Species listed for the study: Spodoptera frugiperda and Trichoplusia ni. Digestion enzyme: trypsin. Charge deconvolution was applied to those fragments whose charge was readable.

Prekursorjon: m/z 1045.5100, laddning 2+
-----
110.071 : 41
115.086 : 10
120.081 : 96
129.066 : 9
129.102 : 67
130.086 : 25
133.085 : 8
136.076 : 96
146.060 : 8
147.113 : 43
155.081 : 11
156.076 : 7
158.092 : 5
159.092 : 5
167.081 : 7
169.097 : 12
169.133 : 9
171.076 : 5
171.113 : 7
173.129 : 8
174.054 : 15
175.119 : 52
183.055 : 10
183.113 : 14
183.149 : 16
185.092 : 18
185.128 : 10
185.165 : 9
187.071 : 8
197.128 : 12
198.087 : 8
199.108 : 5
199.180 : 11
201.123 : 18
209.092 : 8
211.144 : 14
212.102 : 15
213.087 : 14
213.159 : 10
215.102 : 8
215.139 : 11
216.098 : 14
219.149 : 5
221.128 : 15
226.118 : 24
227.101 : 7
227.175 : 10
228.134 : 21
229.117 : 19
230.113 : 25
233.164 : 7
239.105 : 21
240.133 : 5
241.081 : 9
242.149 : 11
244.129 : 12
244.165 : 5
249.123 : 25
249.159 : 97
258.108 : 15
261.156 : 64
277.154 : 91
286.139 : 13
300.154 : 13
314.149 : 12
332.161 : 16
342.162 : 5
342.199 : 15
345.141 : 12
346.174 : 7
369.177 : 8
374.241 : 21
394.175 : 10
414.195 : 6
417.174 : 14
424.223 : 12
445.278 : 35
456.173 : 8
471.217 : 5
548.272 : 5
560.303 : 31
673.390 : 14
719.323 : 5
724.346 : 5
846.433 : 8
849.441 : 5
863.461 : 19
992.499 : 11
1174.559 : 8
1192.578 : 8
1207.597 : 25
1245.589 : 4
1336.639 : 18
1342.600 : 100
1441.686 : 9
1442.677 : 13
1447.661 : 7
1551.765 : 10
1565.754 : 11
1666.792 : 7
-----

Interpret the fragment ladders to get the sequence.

The precursor's neutral mass is 2089.005 Da, given m/z 1045.5100 and charge 2+.

The y series is read from the C-terminus and starts from water plus a proton (19.018):
y1 147.113: +128.095 = K
y2 261.156: +114.043 = N
y3 374.241: +113.085 = L/I
y4 445.278: +71.037 = A
y5 560.303: +115.025 = D
y6 673.390: +113.087 = L/I
y7 863.461: +190.071 = W(+3.99)
y8 992.499: +129.038 = E
y10 1207.597: +215.098 = a gap that may be N + T, or Q + S (this step gives no order)
y11 1336.639: +129.042 = E
y13 1565.754: +229.115 = a gap that may be Q + T (this step gives no order)
y14 1666.792: +101.038 = T
Last y ion to whole peptide (MH+): 423.22 = an open gap

Beginning at a proton (1.007), read the b ions from the N-terminus:
b2 277.154: +276.147 = a gap that may be L/I + Y (this step gives no order)
b3 424.223: +147.069 = F

Partial sequence: [276.147 Da]FT[229.115 Da]E[215.098 Da]EW[+3.9949]LDALNK. L is written for L/I.

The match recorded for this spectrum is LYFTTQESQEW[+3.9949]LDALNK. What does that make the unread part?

LY weighs 276.147, for the gap of 276.147.
TQ weighs 229.106, for the gap of 229.115.
SQ weighs 215.091, for the gap of 215.098.
The whole peptide comes to 2089.000 Da, against 2089.005 measured.

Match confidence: 90%
Peak identities: {"imm F": 120.081, "y1-H2O": 129.102, "y1-NH3": 130.086, "imm Y": 136.076, "y1": 147.113, "imm W": 159.092, "int(AL)": 185.128, "int(DA)": 187.071, "int(SQ-H2O)": 198.087, "int(LD-CO)": 201.123, "int(TQ-H2O)": 212.102, "int(SQ)": 216.098, "int(FT-CO)": 221.128, "int(LN)": 228.134, "int(LD)": 229.117, "int(TQ)": 230.113, "y2-NH3": 244.129, "int(FT)": 249.123, "a2": 249.159, "int(QE)": 258.108, "y2": 261.156, "b2": 277.154, "int(LDA)": 300.154, "int(QES)": 345.141, "y3": 374.241, "int(DALN)": 414.195, "b3": 424.223, "y4": 445.278, "y5": 560.303, "y6": 673.390, "y12-NH3++": 724.346, "y7-NH3": 846.433, "y7": 863.461, "y8": 992.499, "y10": 1207.597, "y11": 1336.639, "y12-NH3": 1447.661, "y13": 1565.754, "y14": 1666.792}